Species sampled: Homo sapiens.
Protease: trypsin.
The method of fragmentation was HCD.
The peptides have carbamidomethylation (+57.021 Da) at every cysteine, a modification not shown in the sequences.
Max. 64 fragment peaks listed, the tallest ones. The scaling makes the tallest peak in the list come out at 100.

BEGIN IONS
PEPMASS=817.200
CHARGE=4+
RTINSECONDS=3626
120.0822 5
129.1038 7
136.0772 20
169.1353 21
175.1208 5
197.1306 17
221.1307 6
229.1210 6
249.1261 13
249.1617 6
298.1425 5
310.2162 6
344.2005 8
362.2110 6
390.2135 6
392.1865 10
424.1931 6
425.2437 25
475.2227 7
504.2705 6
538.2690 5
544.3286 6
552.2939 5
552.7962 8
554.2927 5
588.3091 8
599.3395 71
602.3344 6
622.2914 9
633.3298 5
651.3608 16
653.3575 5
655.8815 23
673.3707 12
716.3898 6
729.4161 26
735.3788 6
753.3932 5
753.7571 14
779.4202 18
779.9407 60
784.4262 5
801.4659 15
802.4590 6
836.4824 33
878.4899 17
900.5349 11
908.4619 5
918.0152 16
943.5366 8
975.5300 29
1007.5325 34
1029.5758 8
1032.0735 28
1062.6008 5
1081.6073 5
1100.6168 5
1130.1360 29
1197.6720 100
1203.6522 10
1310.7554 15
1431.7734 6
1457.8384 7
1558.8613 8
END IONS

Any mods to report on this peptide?
Yes, report oxidation on M3.

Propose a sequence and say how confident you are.
VKM[Oxidation]YIQVEPVLDYLTFLPAEVKEQIQR
ID confidence: 0.99

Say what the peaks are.
1197.6720 -> y_10, 599.3395 -> y_10++, 779.9407 -> y_13++, 1007.5325 -> b_8, 836.4824 -> y_14++, 975.5300 -> y_16++, 1130.1360 -> y_19++, 1032.0735 -> y_17++, 729.4161 -> y_12++, 425.2437 -> int(VEPV), 655.8815 -> y_11++, 169.1353 -> int(PV-CO), 136.0772 -> Imm-Y, 779.4202 -> b_6, 878.4899 -> b_7, 197.1306 -> int(PV), 918.0152 -> y_15++, 651.3608 -> b_5, 1310.7554 -> y_11, 801.4659 -> y_6, 753.7571 -> y_19+++, 249.1261 -> int(TF), 673.3707 -> y_5, 900.5349 -> y_7, 392.1865 -> int(LDY), 1203.6522 -> b_10, 588.3091 -> int(PVLDY), 1558.8613 -> y_13, 552.7962 -> b_9++, 943.5366 -> b_8-CH4SO, 344.2005 -> int(LTF-H2O), 1029.5758 -> y_8, 1457.8384 -> y_12, 544.3286 -> y_4, 221.1307 -> int(TF-CO), 424.1931 -> int(M[Oxidation]YI), 310.2162 -> int(PVL), 1431.7734 -> b_12, 504.2705 -> b_8++, 229.1210 -> int(VE), 716.3898 -> b_12++, 390.2135 -> b_6++, 362.2110 -> int(LTF), 602.3344 -> b_10++, 1081.6073 -> y_18++, 175.1208 -> y_1, 1100.6168 -> y_9, 298.1425 -> int(PAE), 538.2690 -> b_4, 552.2939 -> int(KM[Oxidation]YI), 120.0822 -> Imm-F

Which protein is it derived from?
Interferon-induced helicase C domain-containing protein 1 (IFIH1, Q9BYX4), residues 22 to 48.

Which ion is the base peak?
At m/z 1197.6720 the ion is y_10, which denotes the last 10 residues (PAEVKEQIQR), charge 1+.

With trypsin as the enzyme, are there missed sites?
2, after K2 and K22.